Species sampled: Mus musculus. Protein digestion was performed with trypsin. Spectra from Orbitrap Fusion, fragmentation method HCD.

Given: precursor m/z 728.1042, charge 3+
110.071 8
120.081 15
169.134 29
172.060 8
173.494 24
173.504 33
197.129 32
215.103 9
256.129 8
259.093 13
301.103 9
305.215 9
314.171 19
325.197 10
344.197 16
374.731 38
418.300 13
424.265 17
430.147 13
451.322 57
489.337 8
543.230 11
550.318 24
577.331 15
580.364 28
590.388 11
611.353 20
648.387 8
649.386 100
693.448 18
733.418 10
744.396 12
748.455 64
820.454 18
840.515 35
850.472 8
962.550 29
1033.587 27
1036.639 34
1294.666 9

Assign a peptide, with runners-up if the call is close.
1. [+304.2071]-SSAVVVDAIPVFLEK[+304.2071], probability 0.99

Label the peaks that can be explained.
[(120.081, "imm. F"), (169.134, "internal PV-CO"), (197.129, "internal PV"), (215.103, "internal VD"), (305.215, "intact tag"), (314.171, "internal VVD"), (344.197, "internal PVF"), (451.322, "y1+"), (550.318, "b3+"), (580.364, "y2+"), (649.386, "b4+"), (693.448, "y3+"), (748.455, "b5+"), (840.515, "y4+"), (962.550, "b7+"), (1033.587, "b8+"), (1036.639, "y6+")]

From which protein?
E3 ubiquitin-protein ligase TRIP12 (Trip12, G5E870), residues 521 to 535.

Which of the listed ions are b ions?
b3, b4, b5, b7 and b8.

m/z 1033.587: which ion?
m/z 1033.587 is assigned as b8+, that is, the first 8 residues (SSAVVVDA), charge 1+.